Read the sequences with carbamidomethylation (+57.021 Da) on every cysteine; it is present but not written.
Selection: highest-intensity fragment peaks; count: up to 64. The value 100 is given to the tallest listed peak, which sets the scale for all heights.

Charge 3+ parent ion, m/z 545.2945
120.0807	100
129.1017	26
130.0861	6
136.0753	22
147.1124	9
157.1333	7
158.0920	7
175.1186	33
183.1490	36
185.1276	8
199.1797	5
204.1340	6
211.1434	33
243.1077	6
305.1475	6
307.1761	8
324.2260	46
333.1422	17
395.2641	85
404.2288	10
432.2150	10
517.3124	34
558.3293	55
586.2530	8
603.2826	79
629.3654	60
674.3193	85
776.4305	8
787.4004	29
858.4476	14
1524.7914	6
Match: [+26.0157]-ALLAYAFALAGNQER (prob. 90%)
Mods: an acetaldehyde adduct on the N-terminus; Share of listed intensity explained: 85%; Bonds covered: 11 of 14; Taxon: Bos taurus; Neutral mass: 1632.862 Da
Ion assignments:
120.0807	Imm-F
136.0753	Imm-Y
157.1333	int LA-CO
158.0920	y1-NH3
175.1186	y1
183.1490	a2
185.1276	int LA
211.1434	b2
243.1077	int NQ
324.2260	b3
395.2641	b4
432.2150	y3
558.3293	b5
586.2530	y5-NH3
603.2826	y5
629.3654	b6
674.3193	y6
776.4305	b7
787.4004	y7
858.4476	y8

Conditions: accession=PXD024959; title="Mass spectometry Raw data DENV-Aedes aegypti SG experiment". Organisms in this study: Aedes aegypti and Dengue virus. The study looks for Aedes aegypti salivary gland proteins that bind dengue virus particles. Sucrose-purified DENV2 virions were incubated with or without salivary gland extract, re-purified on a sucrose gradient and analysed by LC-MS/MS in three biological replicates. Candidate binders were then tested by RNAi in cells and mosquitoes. Proteins were subjected to digestion with trypsin.